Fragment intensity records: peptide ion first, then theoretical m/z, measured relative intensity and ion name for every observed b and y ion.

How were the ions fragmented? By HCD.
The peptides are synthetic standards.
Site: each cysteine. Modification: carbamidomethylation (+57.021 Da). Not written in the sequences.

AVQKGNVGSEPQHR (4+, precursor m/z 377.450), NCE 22
171.113	51	b2
175.119	26	y1
269.148	70	y4(2+)
312.178	15	y2
403.543	28	y11(3+)
405.696	52	y7(2+)
446.229	79	y12(3+)
455.230	10	y8(2+)
479.252	26	y13(3+)
484.288	31	b5
537.289	100	y4
540.763	21	y10(2+)
598.331	14	b6
604.810	19	y11(2+)
753.364	12	y6

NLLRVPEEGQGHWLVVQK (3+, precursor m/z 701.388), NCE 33
147.113	45	y1
228.134	31	b2
275.171	17	y2
341.218	7	b3
374.240	19	y3
455.269	12	y7(2+)
473.308	12	y4
483.780	5	y8(2+)
497.319	13	b4
576.320	4	y10(2+)
586.392	10	y5
596.388	22	b5
597.317	3	b11(2+)
665.847	97	b12(2+)
753.889	4	y13(2+)
758.886	80	b13(2+)
772.472	17	y6
815.428	100	b14(2+)
822.483	16	b7
864.963	61	b15(2+)
914.497	15	b16(2+)
938.015	6	y16(2+)
951.526	19	b8
966.552	9	y8
978.526	3	b17(2+)
1008.547	11	b9
1136.606	15	b10
1193.627	39	b11
1330.686	13	b12

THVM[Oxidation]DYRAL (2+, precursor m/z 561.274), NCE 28
132.102	2	y1
239.114	100	b2
338.182	34	b3
359.240	4	y3
460.208	6	b7(2+)
485.218	3	b4
495.727	5	b8(2+)
510.750	44	y8(2+)
522.303	48	y4
600.245	24	b5
637.330	8	y5
784.366	43	y6
883.434	93	y7

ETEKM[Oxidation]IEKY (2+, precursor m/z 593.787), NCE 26
182.081	55	y1
310.176	69	y2
414.220	16	y6(2+)
439.219	25	y3
529.265	37	y8(2+)
699.338	20	y5
748.355	34	b6
827.433	25	y6
877.397	100	b7

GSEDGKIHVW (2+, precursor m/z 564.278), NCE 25
145.061	9	b2
205.097	35	y1
274.103	3	b3
304.166	37	y2
370.216	2	y6(2+)
389.130	9	b4
412.698	68	b8(2+)
427.730	7	y7(2+)
441.224	11	y3
446.152	3	b5
462.233	100	b9(2+)
492.251	24	y8(2+)
535.767	15	y9(2+)
554.309	9	y4
574.247	4	b6
682.404	3	y5
687.331	9	b7
739.425	17	y6
824.390	52	b8
854.452	22	y7
923.458	28	b9
983.495	8	y8

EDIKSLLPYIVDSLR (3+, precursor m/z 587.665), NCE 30
175.119	6	y1
245.077	4	b2
288.203	2	y2
295.169	3	y5(2+)
351.711	2	y6(2+)
358.161	3	b3
375.235	25	y3
400.232	1	b7(2+)
448.758	11	b8(2+)
481.769	35	y8(2+)
486.256	2	b4
490.262	51	y4
530.290	2	b9(2+)
573.288	2	b5
589.330	100	y5
686.372	10	b6
702.414	75	y6
702.417	75	y12(2+)
758.958	1	y13(2+)
799.456	31	b7
865.478	28	y7
896.509	2	b8
962.531	24	y8
1059.572	22	b9
1172.656	3	b10

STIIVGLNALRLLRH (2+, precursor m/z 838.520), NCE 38
156.077	71	y1
189.087	38	b2
302.171	100	b3
312.178	6	y2
415.255	46	b4
425.262	6	y3
538.346	6	y4
581.862	9	y10(2+)
631.396	6	y11(2+)
687.938	7	y12(2+)
744.480	6	y13(2+)
760.985	38	b14(2+)
1138.694	6	b11
1162.717	18	y10
1251.778	5	b12
1261.785	8	y11
1364.862	13	b13
1374.869	5	y12